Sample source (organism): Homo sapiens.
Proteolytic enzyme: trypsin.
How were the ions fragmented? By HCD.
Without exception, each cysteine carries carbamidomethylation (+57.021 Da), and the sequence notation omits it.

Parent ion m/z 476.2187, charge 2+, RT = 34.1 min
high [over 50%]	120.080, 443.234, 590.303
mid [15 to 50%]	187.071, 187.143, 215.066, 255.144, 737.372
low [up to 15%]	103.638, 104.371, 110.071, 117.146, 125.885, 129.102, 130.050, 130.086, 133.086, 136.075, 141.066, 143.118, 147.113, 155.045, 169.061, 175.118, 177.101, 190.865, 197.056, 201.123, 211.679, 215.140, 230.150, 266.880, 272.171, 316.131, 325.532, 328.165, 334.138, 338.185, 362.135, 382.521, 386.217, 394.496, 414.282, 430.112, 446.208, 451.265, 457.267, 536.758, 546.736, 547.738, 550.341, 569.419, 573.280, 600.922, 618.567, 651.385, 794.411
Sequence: [+42.0106]-DGFFGNPR
Confidence in the match: 0.99
PTMs: acetylation on the N-terminus
Chemical formula: C43H58N12O13
Calculated monoisotopic mass: 950.4246 Da
Precursor mass error: -1.9 ppm
Backbone bonds with an ion: 6 of 7
Neutral mass: 950.423 Da
Order not fixed by the main ion series: D1-G2
Peak identities:
* 175.12 = y1 +R
* 272.17 = y2 +P
* 386.22 = y3 +N
* 443.23 = y4 +G
* 590.30 = y5 +F
* 737.37 = y6 +F
* 215.07 = b2 +[+42.0106]-DG
* 362.14 = b3 +F
* 255.14 = y2-NH3
* 573.28 = y5-NH3
* 197.06 = b2-H2O
* 130.05 = a1
* 187.07 = a2
* 334.14 = a3
* 120.08 = imm F